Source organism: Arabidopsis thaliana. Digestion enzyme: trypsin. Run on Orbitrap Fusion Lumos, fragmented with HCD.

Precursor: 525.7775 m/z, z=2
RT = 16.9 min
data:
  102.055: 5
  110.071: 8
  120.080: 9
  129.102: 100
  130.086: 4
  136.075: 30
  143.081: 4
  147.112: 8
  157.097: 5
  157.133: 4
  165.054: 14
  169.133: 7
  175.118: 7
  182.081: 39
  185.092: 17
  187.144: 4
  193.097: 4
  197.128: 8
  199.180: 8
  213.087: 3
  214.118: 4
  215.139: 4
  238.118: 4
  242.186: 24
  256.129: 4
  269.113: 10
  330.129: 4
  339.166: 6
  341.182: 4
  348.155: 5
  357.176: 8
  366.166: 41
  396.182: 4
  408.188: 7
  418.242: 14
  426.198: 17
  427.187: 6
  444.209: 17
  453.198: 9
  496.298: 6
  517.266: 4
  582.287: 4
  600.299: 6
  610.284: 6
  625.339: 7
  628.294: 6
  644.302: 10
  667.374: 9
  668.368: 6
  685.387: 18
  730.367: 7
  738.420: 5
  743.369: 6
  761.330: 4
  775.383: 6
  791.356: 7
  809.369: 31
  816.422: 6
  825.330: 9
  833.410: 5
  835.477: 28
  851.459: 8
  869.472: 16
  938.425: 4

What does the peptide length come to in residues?
It contains 10 residues.

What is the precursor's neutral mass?
Evaluating 2 × (m/z − 1.00728) gives 1049.540 Da.

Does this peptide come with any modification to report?
None to report.

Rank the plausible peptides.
{"LKPSATSPSY": "almost certain, 99%"}

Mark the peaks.
366.17 y3, 182.08 y1, 809.37 y8, 136.08 imm Y, 242.19 b2, 685.39 b7, 444.21 int PSATS, 869.47 b9, 269.11 y2, 667.37 b7-H2O, 453.20 y4, 851.46 b9-H2O, 357.18 int PSAT, 791.36 y8-H2O, 348.16 y3-H2O, 256.13 int PSA, 517.27 precursor-NH3 2+, 238.12 int PSA-H2O

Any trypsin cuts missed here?
No.